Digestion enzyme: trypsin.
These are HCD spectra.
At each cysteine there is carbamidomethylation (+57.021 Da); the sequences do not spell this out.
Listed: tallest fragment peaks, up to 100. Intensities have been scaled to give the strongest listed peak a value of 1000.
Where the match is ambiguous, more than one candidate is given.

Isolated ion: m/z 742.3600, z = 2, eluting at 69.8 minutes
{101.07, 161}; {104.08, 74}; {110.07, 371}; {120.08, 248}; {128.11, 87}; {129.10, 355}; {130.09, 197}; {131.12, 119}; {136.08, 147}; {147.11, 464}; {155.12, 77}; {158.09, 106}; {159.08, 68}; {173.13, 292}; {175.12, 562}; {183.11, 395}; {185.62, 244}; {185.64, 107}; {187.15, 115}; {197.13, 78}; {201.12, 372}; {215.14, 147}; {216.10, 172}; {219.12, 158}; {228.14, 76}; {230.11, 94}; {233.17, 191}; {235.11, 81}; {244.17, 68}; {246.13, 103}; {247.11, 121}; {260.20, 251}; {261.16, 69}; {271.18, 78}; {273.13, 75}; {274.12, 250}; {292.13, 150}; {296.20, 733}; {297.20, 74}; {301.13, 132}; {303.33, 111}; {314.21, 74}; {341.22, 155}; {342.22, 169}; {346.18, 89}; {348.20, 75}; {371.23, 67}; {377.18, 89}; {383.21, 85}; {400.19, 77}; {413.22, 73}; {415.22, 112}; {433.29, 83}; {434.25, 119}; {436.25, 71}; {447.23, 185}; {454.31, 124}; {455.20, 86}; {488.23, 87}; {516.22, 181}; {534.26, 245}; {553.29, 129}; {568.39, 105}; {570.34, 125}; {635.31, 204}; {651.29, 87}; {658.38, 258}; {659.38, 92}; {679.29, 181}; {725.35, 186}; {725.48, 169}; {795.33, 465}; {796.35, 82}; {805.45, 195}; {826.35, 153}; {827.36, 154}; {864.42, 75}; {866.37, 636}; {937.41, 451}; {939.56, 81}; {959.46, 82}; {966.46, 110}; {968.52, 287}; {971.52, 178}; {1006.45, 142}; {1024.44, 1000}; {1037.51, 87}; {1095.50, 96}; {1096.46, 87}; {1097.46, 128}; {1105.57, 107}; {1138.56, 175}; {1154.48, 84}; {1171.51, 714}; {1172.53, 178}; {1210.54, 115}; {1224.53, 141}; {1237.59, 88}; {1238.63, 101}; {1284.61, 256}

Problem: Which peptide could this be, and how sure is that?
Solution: TNYHYFPTAELK
ID confidence: 99%
Other possibilities: none in contention

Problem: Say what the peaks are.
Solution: y1 = 147.11; y2 = 260.20; y6 = 658.38; y7 = 805.45; y8 = 968.52; y9 = 1105.57; y9(2+) = 553.29; b2 = 216.10; b4 = 516.22; b5 = 679.29; b6 = 826.35; b9 = 1095.50; b10 = 1224.53; y1-18 = 129.10; y1-17 = 130.09; y3-18 = 371.23; b8-18 = 1006.45; a4 = 488.23; a5 = 651.29; internal TAEL = 415.22; imm. H = 110.07; imm. F = 120.08; imm. Y = 136.08; b6+i = 827.36

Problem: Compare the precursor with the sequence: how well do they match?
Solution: A theoretical m/z of 742.3644 puts the error at -6.0 ppm.

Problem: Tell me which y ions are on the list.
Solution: y1, y2, y6, y7, y8 and y9.

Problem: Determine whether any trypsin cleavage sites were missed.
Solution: Missed sites: 0.